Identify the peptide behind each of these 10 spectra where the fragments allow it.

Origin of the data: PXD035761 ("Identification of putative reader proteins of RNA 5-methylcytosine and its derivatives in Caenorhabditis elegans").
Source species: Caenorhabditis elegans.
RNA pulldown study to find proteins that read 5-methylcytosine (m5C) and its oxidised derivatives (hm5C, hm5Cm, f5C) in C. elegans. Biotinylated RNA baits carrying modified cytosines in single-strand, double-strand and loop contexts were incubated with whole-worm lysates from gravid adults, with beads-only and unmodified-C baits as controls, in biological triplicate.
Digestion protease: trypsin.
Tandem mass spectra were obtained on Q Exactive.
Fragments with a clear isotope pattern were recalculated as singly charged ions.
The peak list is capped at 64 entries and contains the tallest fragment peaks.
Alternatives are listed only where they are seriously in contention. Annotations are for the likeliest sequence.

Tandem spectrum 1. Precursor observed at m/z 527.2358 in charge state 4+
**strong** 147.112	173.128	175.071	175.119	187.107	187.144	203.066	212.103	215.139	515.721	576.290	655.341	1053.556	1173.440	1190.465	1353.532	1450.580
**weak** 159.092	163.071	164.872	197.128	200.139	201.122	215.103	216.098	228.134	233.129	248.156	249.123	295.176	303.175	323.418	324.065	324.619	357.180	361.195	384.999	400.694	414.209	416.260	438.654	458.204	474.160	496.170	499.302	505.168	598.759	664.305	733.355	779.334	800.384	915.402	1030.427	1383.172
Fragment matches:
1190.47 y9
1450.58 y11
655.34 b6
1353.53 y10
576.29 y4
175.12 y1
175.07 a2
515.72 y8++
1173.44 y9-NH3
212.10 int(PN)
173.13 int(SI-CO)
203.07 b2
800.38 y6
357.18 y5++
303.18 y2
915.40 y7
1030.43 y8
201.12 int(SI)
416.26 y3
400.69 y6++
458.20 y7++
Rank 1: DSIKPNPYC[+57.0215]DDSHC[+57.0215]LQR at M+1 (confidence 0.99)
Stretches of unproven order: D1-S2, I3-N6

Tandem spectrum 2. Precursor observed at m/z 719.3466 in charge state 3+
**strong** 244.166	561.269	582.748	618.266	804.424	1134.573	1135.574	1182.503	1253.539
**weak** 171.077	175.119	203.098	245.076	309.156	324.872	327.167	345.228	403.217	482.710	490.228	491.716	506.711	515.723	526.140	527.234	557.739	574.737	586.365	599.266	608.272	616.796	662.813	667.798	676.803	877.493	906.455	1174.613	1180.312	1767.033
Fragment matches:
804.42 y7
1253.54 b11
244.17 y2
1182.50 b10
561.27 int(PTQYA)
582.75 b10-H2O++
618.27 b11-H2O++
482.71 b8-H2O++
1174.61 y11
676.80 b12++
309.16 int(PTQ-H2O)
327.17 int(PTQ)
491.72 b8++
490.23 int(PTQY)
667.80 b12-H2O++
245.08 int(DE)
527.23 b9++
Rank 1: ESDELRHN[+0.9840]AEAVPTQYAPK (confidence 0.75)

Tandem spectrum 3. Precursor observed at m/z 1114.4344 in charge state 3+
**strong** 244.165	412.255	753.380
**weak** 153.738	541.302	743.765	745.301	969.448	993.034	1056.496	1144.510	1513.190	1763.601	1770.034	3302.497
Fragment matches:
753.38 y7
412.26 y4
244.17 y2
969.45 y9
1056.50 y10
1763.60 b18-NH3
541.30 y5
745.30 b8
Rank 1: AADSPESSSDQSDDSDDASENSSSSEPDEPAPK at M+1 (confidence 0.60)

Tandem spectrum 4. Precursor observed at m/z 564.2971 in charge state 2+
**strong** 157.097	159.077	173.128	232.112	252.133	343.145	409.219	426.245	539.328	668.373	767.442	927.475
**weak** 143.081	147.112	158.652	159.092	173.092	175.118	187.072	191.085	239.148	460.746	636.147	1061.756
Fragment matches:
927.48 y8
767.44 y7
426.25 y4
668.37 y6
173.13 a2
539.33 y5
343.15 b3-H2O
409.22 y4-NH3
252.13 int(PGP)
175.12 y1
Rank 1: VTC[+57.0215]VELPGPR (confidence 0.99)
Stretches of unproven order: V1-T2, P7-P9

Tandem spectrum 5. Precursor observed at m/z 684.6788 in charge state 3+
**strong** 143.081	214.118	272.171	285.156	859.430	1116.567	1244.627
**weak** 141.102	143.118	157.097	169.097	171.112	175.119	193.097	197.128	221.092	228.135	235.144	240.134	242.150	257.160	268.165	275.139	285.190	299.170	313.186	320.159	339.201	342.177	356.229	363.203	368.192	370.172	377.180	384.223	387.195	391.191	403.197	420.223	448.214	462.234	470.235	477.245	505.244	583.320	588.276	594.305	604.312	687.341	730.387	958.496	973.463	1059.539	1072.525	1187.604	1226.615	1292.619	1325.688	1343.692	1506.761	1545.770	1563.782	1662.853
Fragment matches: no assignments
Rank 1: none found

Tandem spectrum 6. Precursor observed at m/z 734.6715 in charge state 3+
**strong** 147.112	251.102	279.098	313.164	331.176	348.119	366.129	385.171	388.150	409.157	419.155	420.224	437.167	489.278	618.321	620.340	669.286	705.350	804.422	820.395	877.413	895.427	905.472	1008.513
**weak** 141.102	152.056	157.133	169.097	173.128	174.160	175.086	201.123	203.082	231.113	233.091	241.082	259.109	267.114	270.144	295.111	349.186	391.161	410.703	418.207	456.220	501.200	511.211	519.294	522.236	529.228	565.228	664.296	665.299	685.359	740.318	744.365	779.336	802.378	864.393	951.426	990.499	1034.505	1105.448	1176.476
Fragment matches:
705.35 y6
905.47 y8
804.42 y7
489.28 y4
409.16 b3
618.32 y5
1034.51 y9
267.11 a2
295.11 b2
522.24 b4
779.34 b6
Rank 1: MYNIEQFGGQETVSEVNTR (confidence 0.90)
Stretches of unproven order: M1-Y2, E5-Q6, F7-Q10, V16-R19

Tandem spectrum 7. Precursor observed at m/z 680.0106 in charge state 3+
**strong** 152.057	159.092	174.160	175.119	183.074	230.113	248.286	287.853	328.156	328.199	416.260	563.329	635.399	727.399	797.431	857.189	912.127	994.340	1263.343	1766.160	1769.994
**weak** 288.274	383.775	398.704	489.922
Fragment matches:
563.33 y5
797.43 y7
416.26 y4
328.20 y3-NH3
230.11 b3
175.12 y1
Rank 1: GATLTHFGLNNN[+0.9840]AYFAGIR (confidence 0.40); or GATLTHFGLN[+0.9840]NNAYFAGIR (confidence 0.25); or GATLTHFGLNN[+0.9840]NAYFAGIR (confidence 0.20)

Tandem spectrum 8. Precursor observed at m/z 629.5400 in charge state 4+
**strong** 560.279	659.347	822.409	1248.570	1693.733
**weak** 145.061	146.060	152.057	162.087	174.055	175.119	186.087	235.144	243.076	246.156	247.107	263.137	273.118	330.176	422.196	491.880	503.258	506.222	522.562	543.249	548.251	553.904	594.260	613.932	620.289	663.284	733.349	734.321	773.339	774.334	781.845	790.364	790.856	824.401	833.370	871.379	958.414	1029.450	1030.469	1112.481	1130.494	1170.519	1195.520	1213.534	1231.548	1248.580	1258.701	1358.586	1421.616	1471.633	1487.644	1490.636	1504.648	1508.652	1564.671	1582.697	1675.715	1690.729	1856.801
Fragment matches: no assignments
Rank 1: unassigned

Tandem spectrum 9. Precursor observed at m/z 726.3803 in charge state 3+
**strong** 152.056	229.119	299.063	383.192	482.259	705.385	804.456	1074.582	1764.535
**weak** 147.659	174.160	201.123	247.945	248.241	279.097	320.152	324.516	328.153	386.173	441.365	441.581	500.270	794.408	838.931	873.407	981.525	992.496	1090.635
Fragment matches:
804.46 y7
705.39 y6
383.19 b4-H2O
1074.58 y10
229.12 b2
482.26 b5-H2O
201.12 a2
838.93 y15++
500.27 b5
Rank 1: VEATVPTEFQGNVVTSLTQR at M+1 (confidence 0.90)
Stretches of unproven order: V1-E2, A3-V5, P6-Q10, G11-V13, T15-R20

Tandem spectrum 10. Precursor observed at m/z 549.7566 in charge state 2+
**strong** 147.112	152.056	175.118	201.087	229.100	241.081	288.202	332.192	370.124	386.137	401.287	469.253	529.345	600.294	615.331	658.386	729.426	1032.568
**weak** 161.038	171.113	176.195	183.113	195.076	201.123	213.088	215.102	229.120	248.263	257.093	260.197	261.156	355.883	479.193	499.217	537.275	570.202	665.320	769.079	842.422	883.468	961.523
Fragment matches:
229.10 a2
600.29 y5
147.11 y1
332.19 y3
386.14 b3
469.25 y4
257.09 b2
261.16 y2
842.42 y7
499.22 b4
Rank 1: C[+39.9949]IELMHANK (confidence 0.75)